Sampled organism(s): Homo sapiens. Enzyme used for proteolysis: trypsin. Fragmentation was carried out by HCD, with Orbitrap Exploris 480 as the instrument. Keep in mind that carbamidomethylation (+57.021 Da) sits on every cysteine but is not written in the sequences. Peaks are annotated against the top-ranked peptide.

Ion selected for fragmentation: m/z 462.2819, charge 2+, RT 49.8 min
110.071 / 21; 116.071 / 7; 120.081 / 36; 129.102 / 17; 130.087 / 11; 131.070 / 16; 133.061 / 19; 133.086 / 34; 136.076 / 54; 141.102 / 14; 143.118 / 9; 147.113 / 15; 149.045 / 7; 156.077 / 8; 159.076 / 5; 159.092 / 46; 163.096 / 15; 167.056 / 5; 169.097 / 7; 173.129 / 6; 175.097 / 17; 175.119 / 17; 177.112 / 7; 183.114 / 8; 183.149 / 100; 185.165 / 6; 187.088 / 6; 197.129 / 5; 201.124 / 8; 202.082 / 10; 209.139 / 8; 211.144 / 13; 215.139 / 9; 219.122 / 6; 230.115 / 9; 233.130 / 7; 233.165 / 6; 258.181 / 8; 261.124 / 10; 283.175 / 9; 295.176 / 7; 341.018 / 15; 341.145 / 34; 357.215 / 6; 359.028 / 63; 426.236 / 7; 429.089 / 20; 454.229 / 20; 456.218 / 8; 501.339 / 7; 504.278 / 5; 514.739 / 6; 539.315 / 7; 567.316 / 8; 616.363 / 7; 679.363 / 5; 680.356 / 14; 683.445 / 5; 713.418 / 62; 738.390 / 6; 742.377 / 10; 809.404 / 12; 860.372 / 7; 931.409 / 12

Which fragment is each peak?
| m/z | ion |
|---|---|
| 147.113 | y1+ +K |
| 501.339 | y4+ +QLL |
| 616.363 | y5+ +D |
| 713.418 | y6+ +P |
| 357.215 | y6++ |
| 211.144 | b2+ +PI |
| 129.102 | y1-H2O+ |
| 130.087 | y1-NH3+ |
| 183.149 | a2+ |
| 341.145 | int. PDQ |
| 454.229 | int. IPDQ |
| 567.316 | int. PDQLL |

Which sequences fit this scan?
PIPDQLLK [very likely]

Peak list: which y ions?
y1, y4, y5 and y6.

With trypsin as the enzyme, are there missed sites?
The peptide contains none.

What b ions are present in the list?
b2.

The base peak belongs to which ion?
The peak at m/z 183.149 belongs to a2+, i.e. the first 2 residues (PI), charge 1+, minus CO.